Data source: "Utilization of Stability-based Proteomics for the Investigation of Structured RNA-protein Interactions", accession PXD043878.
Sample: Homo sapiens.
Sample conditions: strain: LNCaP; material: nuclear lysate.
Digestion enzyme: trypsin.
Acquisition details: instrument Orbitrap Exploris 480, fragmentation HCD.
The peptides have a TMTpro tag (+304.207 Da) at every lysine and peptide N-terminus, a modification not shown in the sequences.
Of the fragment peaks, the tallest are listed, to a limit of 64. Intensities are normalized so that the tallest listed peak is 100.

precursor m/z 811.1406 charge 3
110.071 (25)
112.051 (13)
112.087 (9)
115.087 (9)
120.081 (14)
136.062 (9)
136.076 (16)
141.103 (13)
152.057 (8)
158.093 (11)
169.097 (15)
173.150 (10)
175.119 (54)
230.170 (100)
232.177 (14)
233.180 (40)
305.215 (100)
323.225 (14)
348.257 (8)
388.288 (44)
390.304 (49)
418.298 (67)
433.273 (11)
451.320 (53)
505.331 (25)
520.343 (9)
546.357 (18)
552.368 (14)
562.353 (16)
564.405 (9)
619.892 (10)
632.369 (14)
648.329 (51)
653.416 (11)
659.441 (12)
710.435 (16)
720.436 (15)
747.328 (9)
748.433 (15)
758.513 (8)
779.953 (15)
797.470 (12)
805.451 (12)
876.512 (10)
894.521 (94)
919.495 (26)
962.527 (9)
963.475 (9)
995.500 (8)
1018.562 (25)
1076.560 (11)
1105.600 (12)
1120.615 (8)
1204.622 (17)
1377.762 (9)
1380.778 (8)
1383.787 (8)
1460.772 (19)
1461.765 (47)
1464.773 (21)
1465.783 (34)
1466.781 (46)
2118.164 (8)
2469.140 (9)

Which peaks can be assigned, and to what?
y1 at 451.320, y2 at 552.368, y3 at 653.416, y4 at 710.435, y5 at 797.470, y6 at 894.521, b1 at 418.298, b2 at 505.331, b3 at 562.353, b4 at 748.433, b5 at 805.451, b6 at 919.495, b7 at 1018.562, b8 at 1105.600, y6-H2O at 876.512, a1 at 390.304, a4 at 720.436, whole tag at 305.215

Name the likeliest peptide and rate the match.
LSGWGNVSKPSGTTK
Confidence: 99%
Alternative assignments: n/a